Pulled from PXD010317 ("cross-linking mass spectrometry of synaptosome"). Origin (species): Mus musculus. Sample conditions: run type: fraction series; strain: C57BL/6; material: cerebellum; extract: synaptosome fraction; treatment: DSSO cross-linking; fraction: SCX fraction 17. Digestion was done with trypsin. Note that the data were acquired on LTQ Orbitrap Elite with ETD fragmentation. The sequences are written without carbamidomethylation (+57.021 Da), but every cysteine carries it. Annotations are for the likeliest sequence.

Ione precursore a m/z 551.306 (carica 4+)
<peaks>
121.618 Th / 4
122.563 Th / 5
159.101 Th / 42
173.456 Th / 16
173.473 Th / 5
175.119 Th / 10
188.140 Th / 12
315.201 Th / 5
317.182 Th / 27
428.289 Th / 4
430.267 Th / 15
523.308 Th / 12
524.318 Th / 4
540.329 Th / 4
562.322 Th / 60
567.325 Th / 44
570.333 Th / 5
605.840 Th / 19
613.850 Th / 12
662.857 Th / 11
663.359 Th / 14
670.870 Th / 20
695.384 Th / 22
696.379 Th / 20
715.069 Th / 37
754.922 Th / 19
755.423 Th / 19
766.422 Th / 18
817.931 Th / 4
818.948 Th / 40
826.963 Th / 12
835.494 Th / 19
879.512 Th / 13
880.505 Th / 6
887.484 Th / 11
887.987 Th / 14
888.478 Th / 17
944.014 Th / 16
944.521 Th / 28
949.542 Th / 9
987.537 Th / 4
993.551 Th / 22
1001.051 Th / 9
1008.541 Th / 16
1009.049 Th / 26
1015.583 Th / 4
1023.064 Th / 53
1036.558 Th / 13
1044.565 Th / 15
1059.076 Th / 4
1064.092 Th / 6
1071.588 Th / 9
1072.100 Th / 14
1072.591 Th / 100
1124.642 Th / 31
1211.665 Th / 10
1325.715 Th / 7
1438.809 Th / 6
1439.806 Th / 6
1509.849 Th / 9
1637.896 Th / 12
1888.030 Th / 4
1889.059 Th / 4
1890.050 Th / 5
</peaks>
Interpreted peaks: [(159.101, "z1"), (175.119, "y1"), (188.140, "c2"), (315.201, "z2"), (317.182, "c3"), (428.289, "z3"), (430.267, "c4"), (562.322, "z10++"), (567.325, "c5"), (605.840, "z11++"), (662.857, "z12++"), (663.359, "z12++ iso1"), (695.384, "c6"), (696.379, "z19+++"), (754.922, "z14++"), (755.423, "z14++ iso1"), (766.422, "c7"), (818.948, "z15++"), (879.512, "c8"), (887.484, "z16++"), (887.987, "z16++ iso1"), (888.478, "c17++"), (944.014, "z17++"), (944.521, "z17++ iso1"), (993.551, "c9"), (1008.541, "z18++"), (1009.049, "z18++ iso1"), (1023.064, "c19++"), (1124.642, "z10+H"), (1325.715, "z12+H"), (1438.809, "z13+H"), (1439.806, "z13+H iso1"), (1509.849, "z14+H"), (1637.896, "z15+H")]
Top hit: VAEIHQALNSDPIDLAALRR (confidence 0.99)
PTMs: none
Formula: C95H160N30O30
Backbone bonds with an ion: 13 of 19
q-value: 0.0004
Protein's organism: Mus musculus